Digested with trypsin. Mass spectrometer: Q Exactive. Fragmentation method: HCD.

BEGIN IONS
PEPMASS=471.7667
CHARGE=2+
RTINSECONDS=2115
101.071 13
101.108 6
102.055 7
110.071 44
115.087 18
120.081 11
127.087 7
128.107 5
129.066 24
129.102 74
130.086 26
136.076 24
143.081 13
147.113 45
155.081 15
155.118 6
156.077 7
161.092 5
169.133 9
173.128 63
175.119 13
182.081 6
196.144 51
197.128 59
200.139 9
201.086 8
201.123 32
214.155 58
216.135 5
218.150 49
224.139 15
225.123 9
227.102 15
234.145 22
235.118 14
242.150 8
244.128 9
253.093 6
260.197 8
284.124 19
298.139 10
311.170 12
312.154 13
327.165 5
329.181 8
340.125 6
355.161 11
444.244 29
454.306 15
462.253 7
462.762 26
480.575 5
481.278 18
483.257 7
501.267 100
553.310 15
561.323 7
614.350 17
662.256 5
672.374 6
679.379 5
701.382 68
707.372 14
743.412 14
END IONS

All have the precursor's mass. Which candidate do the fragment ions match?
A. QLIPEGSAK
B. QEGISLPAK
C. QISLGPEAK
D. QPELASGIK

Candidate C, QISLGPEAK.

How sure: 0.99
Fragment ions:
147.11 y1
218.15 y2
444.24 y4
501.27 y5
614.35 y6
701.38 y7
242.15 b2
329.18 b3
129.10 y1-H2O
130.09 y1-NH3
200.14 y2-H2O
201.12 y2-NH3
483.26 y5-H2O
224.14 b2-H2O
225.12 b2-NH3
311.17 b3-H2O
312.15 b3-NH3
481.28 b5-H2O
707.37 b7-H2O
101.07 a1
214.16 a2
462.76 prec-H2O++
127.09 int(GP-CO)
155.08 int(GP)
201.09 int(EA)
227.10 int(PE)
284.12 int(GPE)
298.14 int(PEA)
355.16 int(GPEA)
101.11 immonium K
102.06 immonium E